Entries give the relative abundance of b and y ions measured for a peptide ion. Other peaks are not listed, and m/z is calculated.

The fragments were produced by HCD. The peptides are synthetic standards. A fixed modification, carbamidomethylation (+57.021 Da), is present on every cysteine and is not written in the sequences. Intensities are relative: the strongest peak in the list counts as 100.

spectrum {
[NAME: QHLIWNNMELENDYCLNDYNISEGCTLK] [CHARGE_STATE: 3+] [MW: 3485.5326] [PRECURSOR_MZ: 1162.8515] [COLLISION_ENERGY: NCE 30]
# m/z (Th)	abundance	label
147.113	5.00	y1
260.197	5.00	y2
266.125	12.00	b2
361.245	9.00	y3
379.209	26.00	b3
453.733	3.00	b7^2
492.293	20.00	b4
521.275	5.00	y4
578.297	45.00	y5
678.372	5.00	b5
707.339	24.00	y6
792.415	9.00	b6
794.371	100.00	y7
819.372	11.00	b13^2
906.458	12.00	b7
907.455	29.00	y8
1021.498	46.00	y9
1037.499	12.00	b8
1166.541	24.00	b9
1184.562	29.00	y10
1279.625	15.00	b10
1299.589	30.00	y11
1408.668	5.00	b11
1413.631	30.00	y12
1526.716	15.00	y13
1686.746	8.00	y14
}

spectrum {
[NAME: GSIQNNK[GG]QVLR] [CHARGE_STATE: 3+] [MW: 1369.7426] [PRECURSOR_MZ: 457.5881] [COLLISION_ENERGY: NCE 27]
# m/z (Th)	abundance	label
145.061	14.00	b2
175.119	26.00	y1
258.145	5.00	b3
288.203	37.01	y2
379.238	16.00	y5^2
386.203	4.00	b4
387.271	62.01	y3
428.717	4.00	b7^2
436.259	13.00	y6^2
493.281	21.00	y7^2
515.330	100.00	y4
557.310	26.00	y8^2
613.852	25.00	y9^2
757.468	13.00	y5
856.427	3.00	b7
871.511	10.00	y6
985.554	16.00	y7
}

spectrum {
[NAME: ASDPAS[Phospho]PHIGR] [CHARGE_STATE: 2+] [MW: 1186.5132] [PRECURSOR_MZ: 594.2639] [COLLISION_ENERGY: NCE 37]
# m/z (Th)	abundance	label
159.076	13.00	b2
175.119	26.00	y1
232.140	42.99	y2
274.103	9.00	b3
290.172	17.00	y5^2
345.224	43.99	y3
457.716	33.01	y8^2
482.283	16.00	y4
579.336	100.00	y5
914.424	12.00	y8
}

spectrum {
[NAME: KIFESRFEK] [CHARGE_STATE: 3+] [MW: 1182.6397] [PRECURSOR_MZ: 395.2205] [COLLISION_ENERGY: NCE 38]
# m/z (Th)	abundance	label
147.113	27.93	y1
242.186	4.41	b2
276.155	5.88	y2
333.682	8.82	y5^2
398.203	2.94	y6^2
423.224	11.76	y3
471.738	13.24	y7^2
519.274	2.94	b8^2
579.325	4.41	y4
666.357	91.17	y5
795.400	100.00	y6
942.468	73.51	y7
}

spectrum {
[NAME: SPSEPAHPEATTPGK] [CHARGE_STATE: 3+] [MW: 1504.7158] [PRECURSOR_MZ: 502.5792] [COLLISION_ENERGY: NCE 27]
# m/z (Th)	abundance	label
147.113	3.95	y1
185.092	36.86	b2
204.134	2.63	y2
272.124	3.95	b3
301.187	17.11	y3
353.661	3.95	b7^2
400.711	43.44	y8^2
401.167	5.27	b4
402.235	1.32	y4
469.241	10.53	y9^2
504.759	1.32	y10^2
553.285	80.27	y11^2
569.257	2.63	b6
574.320	5.27	y6
617.807	10.53	y12^2
661.323	100.00	y13^2
703.362	2.63	y7
706.315	6.58	b7
709.849	7.90	y14^2
800.415	19.75	y8
937.474	1.32	y9
1003.448	1.32	b10
1105.564	1.32	y11
}

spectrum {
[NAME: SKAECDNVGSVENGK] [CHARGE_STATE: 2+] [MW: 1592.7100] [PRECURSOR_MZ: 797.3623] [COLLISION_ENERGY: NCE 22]
# m/z (Th)	abundance	label
204.134	23.60	y2
216.134	91.02	b2
318.177	59.57	y3
416.214	38.21	b4
447.220	55.08	y4
633.320	26.98	y6
690.342	100.00	y7
691.272	50.59	b6
805.315	20.23	b7
903.453	52.83	y9
904.383	50.59	b8
961.404	28.10	b9
1018.480	26.98	y10
1048.436	22.47	b10
1147.505	29.22	b11
1178.511	43.82	y11
1276.547	30.35	b12
1307.553	44.95	y12
1378.590	94.38	y13
1390.590	22.47	b13
}

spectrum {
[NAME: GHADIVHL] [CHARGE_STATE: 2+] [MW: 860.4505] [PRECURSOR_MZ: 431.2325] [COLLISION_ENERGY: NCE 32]
# m/z (Th)	abundance	label
132.102	13.00	y1
195.088	100.00	b2
266.125	14.00	b3
269.161	96.00	y2
365.685	7.00	b7^2
368.229	10.00	y3
381.152	30.00	b4
402.722	10.00	y7^2
481.313	5.00	y4
494.236	41.99	b5
593.304	37.01	b6
596.340	6.00	y5
667.377	20.00	y6
730.363	3.00	b7
}

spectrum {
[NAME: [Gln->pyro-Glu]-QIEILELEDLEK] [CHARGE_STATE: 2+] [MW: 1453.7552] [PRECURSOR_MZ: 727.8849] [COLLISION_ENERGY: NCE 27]
# m/z (Th)	abundance	label
147.113	7.00	y1
225.123	15.00	b2
276.155	7.00	y2
354.166	62.99	b3
389.239	6.00	y3
467.250	87.01	b4
494.763	3.00	y8^2
504.266	17.00	y4
551.306	4.00	y9^2
580.334	32.01	b5
633.309	30.00	y5
709.377	16.00	b6
746.393	60.99	y6
822.461	3.00	b7
875.436	85.99	y7
951.503	1.00	b8
988.520	100.00	y8
1101.604	9.00	y9
}

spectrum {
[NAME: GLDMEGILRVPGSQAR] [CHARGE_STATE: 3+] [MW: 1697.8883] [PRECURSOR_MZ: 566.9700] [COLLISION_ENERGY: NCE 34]
# m/z (Th)	abundance	label
171.113	16.00	b2
175.119	8.00	y1
286.140	22.00	b3
308.164	6.00	y6^2
435.749	5.00	y8^2
492.291	15.00	y9^2
518.268	3.00	y5
546.223	1.00	b5
548.833	6.00	y10^2
577.344	73.00	y11^2
615.321	26.00	y6
641.865	58.01	y12^2
707.385	49.00	y13^2
714.389	6.00	y7
764.899	100.00	y14^2
985.514	1.00	b9
}

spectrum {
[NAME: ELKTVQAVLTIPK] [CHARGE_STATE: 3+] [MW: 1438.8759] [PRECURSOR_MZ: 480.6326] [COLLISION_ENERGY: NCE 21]
# m/z (Th)	abundance	label
147.113	7.00	y1
286.194	20.00	y5^2
335.729	2.00	y6^2
357.250	11.00	y3
385.724	11.00	b7^2
435.258	12.00	b8^2
458.297	58.01	y4
571.381	100.00	y5
599.382	7.00	y11^2
670.450	17.00	y6
699.404	3.00	b6
741.487	21.00	y7
770.441	21.00	b7
869.509	10.00	b8
}